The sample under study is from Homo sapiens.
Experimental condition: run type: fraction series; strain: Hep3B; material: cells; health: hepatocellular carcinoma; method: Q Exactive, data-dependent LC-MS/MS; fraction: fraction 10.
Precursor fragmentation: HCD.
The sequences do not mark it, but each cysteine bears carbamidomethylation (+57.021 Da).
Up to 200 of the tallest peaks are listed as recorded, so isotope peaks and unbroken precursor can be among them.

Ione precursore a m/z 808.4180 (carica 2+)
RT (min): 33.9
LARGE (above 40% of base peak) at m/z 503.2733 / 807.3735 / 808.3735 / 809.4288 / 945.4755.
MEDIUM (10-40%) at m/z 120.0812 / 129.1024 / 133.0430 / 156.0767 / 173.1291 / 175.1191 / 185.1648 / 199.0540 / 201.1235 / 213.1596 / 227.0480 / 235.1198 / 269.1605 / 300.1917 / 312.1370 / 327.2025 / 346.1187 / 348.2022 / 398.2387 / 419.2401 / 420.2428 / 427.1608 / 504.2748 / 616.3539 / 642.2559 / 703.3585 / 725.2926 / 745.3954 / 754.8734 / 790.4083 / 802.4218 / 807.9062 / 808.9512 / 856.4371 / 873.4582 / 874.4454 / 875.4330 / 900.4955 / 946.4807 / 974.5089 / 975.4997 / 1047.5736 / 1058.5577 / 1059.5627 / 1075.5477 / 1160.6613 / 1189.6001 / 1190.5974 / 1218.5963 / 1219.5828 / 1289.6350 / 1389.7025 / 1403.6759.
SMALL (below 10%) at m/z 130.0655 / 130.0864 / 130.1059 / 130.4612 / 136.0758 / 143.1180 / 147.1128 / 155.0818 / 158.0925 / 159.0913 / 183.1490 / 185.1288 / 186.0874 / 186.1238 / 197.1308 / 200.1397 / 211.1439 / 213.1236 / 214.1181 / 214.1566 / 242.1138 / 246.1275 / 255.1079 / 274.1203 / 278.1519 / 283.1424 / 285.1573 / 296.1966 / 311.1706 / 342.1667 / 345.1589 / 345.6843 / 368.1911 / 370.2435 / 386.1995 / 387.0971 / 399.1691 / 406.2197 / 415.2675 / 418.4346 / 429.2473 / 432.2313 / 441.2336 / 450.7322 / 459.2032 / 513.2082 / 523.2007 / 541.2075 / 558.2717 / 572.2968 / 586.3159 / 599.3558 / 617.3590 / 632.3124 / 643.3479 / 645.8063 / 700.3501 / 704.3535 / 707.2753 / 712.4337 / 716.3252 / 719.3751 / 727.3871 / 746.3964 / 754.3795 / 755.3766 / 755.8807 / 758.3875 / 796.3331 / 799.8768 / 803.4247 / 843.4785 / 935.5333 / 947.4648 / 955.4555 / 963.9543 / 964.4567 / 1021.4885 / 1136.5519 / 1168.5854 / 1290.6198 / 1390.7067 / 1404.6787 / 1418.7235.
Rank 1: LVNACLAEELPHIH
Probability correct: 99%
Mods: only the fixed ones
Chemical formula: C71H114N20O21S
Mass error: +1.6 ppm
Explained intensity: 37%
Backbone bonds with an ion: 12 of 13
Protein match: BolA-like protein 2 (BOLA2, Q9H3K6)
Measured neutral mass: 1614.821 Da
Residues the ladder does not order: L1-V2
Fragment assignments:
y(1)	156.0767
y(2)	269.1605
y(3)	406.2197
y(4)	503.2733
y(5)	616.3539
y(6)	745.3954
y(7)	874.4454
y(8)	945.4755
y(9)	1058.5577
y(10)	1218.5963
y(11)	1289.6350
y(12)	1403.6759
b(2)	213.1596
b(3)	327.2025
b(4)	398.2387
b(5)	558.2717
y(6)-18	727.3871
y(7)-18	856.4371
a(2)	185.1648
a(4)	370.2435
int VNA	285.1573
int ACL	345.1589
int NAC	346.1187
int LPH	348.2022
int NACL	459.2032
imm C(cam)	133.0430
y(4) iso1	504.2748
y(5) iso1	617.3590
y(6) iso1	746.3964
y(8) iso1	946.4807
y(9) iso1	1059.5627
y(12) iso1	1404.6787